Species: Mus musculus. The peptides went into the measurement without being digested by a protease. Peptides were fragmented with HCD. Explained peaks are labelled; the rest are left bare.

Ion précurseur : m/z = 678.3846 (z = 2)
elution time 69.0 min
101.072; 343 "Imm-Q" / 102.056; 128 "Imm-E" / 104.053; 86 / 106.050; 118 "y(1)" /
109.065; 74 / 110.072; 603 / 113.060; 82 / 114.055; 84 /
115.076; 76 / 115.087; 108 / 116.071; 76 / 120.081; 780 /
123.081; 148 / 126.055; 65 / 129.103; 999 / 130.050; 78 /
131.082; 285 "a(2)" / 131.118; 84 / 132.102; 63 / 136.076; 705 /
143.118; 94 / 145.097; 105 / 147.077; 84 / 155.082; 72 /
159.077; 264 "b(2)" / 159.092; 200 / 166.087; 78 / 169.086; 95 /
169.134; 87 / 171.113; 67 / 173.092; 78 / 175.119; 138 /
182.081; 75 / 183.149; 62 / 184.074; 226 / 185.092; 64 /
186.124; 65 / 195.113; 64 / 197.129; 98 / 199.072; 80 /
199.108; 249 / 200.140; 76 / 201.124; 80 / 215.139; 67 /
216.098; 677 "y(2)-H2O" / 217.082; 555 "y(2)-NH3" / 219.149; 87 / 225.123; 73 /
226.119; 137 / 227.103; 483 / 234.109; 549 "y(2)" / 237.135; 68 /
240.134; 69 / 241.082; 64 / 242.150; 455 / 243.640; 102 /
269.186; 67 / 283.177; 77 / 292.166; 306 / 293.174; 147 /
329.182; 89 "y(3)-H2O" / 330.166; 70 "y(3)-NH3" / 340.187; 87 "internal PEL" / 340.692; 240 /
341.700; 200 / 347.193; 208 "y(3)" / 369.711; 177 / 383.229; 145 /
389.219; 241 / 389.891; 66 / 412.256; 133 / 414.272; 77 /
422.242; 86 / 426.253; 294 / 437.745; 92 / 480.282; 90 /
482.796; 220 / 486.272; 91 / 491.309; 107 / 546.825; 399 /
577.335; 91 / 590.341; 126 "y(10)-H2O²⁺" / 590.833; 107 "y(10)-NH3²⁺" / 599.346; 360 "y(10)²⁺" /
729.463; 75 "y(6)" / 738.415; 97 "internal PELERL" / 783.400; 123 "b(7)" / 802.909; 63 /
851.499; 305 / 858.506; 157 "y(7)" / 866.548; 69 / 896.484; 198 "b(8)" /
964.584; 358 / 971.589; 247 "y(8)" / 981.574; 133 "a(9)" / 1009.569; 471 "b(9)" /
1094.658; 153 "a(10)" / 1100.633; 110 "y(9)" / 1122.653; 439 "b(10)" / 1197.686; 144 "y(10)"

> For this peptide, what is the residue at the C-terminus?
Serine, i.e. S.

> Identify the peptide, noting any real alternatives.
{"ASPELERLIIQS": "99%"}

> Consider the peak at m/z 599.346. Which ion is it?
m/z 599.346 represents y(10)²⁺, namely the last 10 residues (PELERLIIQS), charge 2+.

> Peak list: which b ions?
b2, b7, b8, b9 and b10.